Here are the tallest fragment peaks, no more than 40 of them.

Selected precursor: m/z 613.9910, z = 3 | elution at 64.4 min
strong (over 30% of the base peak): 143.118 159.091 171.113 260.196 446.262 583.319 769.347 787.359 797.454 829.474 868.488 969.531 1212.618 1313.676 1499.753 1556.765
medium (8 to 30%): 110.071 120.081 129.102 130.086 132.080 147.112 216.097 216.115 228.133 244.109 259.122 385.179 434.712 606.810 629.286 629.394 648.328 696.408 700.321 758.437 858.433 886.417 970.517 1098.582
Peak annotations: imm. H 110.071 | y_1-H2O 129.102 | y_1-NH3 130.086 | a_2 143.118 | y_1 147.112 | imm. W 159.091 | b_2 171.113 | int(TN) 216.097 | int(GW-CO) 216.115 | int(GW) 244.109 | y_2 260.196 | y_4 446.262 | y_5 583.319 | y_11++ 606.810 | y_12-H2O++ 648.328 | y_6 696.408 | y_7 797.454 | y_8 868.488 | y_9 969.531 | y_10 1098.582 | y_11 1212.618 | y_12 1313.676 | y_13 1499.753 | y_14 1556.765
Assignment: VALGWTNETATLHGELK
Confidence in the match: secure
Alternative assignments: nothing close
PTMs: none; Theoretical neutral mass: 1838.9527 Da; Precursor error: -0.8 ppm; Intensity explained: 74%; Bonds covered: 14 of 16; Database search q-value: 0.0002; Species: Drosophila melanogaster; Measured neutral mass: 1838.951 Da
Likely interfering peptide: RDEEVASVQAEAAQVLK, charge 3, m/z 614.99; its peaks: b_5 629.286 | y_6 629.394 | b_6 700.321 | y_7 758.437 | b_7 787.359 | y_8 829.474

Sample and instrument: Organism: Drosophila melanogaster. Sample conditions: strain: w1118; material: sperm from seminal vesicles; time: 7 days old; medium: cornmeal medium. The sample was digested using trypsin. Instrument of acquisition: Q Exactive.